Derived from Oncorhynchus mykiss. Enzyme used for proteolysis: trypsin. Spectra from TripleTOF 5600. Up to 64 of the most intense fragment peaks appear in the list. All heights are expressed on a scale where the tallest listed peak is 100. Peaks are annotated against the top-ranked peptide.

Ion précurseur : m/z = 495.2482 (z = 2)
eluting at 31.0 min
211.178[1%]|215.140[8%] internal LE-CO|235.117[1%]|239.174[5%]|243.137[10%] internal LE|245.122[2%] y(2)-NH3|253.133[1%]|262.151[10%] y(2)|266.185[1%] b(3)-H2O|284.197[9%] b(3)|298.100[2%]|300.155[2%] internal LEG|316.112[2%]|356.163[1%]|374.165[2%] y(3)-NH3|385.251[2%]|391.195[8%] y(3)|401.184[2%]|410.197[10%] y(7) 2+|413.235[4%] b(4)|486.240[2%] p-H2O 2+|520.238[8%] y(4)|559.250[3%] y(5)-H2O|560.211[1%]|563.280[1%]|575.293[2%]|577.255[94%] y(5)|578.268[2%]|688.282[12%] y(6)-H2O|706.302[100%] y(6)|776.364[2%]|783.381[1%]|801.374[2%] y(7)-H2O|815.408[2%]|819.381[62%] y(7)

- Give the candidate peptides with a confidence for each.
  GLLEGEESR
Probability: 99%
Other candidates: -

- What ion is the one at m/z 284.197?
  At m/z 284.197 the ion is b(3), which denotes the first 3 residues (GLL), charge 1+.

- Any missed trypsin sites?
  The peptide contains none.